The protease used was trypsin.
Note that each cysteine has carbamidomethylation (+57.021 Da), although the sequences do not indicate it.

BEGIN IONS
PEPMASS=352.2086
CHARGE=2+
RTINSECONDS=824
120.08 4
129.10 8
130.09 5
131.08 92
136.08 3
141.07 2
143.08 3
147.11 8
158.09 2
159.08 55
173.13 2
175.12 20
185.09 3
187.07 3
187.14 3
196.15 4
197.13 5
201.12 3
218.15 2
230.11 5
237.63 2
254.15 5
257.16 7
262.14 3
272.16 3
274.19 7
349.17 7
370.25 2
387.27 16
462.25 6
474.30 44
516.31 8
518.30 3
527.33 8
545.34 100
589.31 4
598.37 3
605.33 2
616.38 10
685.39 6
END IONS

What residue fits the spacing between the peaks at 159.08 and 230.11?
Between the peaks lies a gap of 71.03, matching alanine (A), for which the residue mass is 71.04.

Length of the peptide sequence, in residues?
The peptide is 7 residues long.

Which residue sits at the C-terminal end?
Arginine, R.

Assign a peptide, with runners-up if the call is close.
1. SAASLVR (99%)

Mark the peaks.
131.08 -> a2; 141.07 -> b2-H2O; 143.08 -> internal AA; 158.09 -> y1-NH3; 159.08 -> b2; 173.13 -> internal SL-CO; 175.12 -> y1; 201.12 -> internal SL; 230.11 -> b3; 254.15 -> internal ASL-H2O; 257.16 -> y2-NH3; 272.16 -> internal ASL; 274.19 -> y2; 370.25 -> y3-NH3; 387.27 -> y3; 474.30 -> y4; 527.33 -> y5-H2O; 545.34 -> y5; 598.37 -> y6-H2O; 616.38 -> y6

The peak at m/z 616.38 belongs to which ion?
m/z 616.38: y6, the last 6 residues (AASLVR), charge 1+.

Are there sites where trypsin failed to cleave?
None present.